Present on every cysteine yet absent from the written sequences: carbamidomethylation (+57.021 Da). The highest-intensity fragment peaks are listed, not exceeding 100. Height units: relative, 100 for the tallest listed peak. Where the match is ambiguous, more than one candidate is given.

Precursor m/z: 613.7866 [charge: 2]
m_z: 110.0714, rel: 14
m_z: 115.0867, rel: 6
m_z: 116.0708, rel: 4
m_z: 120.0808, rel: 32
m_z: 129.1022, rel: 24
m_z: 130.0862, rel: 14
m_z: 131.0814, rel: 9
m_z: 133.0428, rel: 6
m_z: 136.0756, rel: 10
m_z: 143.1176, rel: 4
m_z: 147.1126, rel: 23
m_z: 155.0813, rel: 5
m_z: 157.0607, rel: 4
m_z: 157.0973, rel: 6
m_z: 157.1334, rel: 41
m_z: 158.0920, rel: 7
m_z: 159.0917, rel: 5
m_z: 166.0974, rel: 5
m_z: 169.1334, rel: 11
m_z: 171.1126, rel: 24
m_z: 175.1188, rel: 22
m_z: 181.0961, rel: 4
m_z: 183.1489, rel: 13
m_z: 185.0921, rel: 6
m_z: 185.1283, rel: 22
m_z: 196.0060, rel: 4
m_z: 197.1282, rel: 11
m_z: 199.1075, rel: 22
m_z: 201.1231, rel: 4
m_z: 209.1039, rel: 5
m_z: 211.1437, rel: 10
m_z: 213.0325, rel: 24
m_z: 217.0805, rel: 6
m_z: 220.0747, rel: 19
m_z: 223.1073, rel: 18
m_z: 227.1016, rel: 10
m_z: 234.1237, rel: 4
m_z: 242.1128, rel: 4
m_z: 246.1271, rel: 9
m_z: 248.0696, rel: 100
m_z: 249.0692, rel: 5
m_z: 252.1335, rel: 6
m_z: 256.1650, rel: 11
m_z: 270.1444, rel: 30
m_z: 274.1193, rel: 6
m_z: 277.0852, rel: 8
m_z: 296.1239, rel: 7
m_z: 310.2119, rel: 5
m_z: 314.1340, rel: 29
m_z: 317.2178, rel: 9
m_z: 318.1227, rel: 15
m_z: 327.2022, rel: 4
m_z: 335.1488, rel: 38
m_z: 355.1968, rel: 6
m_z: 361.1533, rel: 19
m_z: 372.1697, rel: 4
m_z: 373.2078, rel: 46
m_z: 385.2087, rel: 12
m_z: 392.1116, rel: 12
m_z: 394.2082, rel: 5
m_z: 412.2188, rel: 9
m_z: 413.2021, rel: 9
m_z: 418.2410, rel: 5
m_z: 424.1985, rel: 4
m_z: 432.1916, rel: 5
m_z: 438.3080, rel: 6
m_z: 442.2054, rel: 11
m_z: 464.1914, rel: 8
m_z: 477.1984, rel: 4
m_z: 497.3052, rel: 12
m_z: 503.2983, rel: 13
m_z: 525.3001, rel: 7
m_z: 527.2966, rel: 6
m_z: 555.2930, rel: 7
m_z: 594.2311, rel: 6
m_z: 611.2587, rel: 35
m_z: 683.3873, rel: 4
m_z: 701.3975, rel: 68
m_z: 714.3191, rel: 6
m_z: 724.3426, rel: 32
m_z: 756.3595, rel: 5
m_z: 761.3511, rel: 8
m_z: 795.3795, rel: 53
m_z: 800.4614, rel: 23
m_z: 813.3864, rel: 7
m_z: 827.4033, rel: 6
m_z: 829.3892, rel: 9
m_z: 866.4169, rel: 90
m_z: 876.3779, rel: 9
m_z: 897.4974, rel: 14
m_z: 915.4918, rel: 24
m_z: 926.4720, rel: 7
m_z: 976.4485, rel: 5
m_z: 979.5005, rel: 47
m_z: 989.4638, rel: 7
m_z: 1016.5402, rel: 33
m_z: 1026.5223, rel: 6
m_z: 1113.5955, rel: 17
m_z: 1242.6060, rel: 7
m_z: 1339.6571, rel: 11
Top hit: SCIAAIFECR
ID confidence: 55%
Competing matches: SCIAALFECR, probability 40%
Precursor neutral mass: 1225.559 Da
Matched peaks (first sequence):
| m/z | ion |
|---|---|
| 120.0808 | imm F |
| 133.0428 | imm C(cam) |
| 158.0920 | y1-NH3 |
| 175.1188 | y1 |
| 220.0747 | a2 |
| 248.0696 | b2 |
| 256.1650 | internal IAA |
| 318.1227 | y2-NH3 |
| 335.1488 | y2 |
| 361.1533 | b3 |
| 432.1916 | b4 |
| 464.1914 | y3 |
| 594.2311 | y4-NH3 |
| 611.2587 | y4 |
| 724.3426 | y5 |
| 795.3795 | y6 |
| 866.4169 | y7 |
| 979.5005 | y8 |

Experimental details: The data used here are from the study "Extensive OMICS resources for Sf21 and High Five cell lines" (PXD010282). Species in the dataset: Spodoptera frugiperda and Trichoplusia ni. Conditions of this sample: strain: Sf21; material: cells; extract: tryptic peptides, high pH reversed-phase prefractionated; method: MaxQuant Andromeda peak list, HCD FTMS. Protease used: trypsin. Fragments with a clear isotope pattern were recalculated as singly charged ions.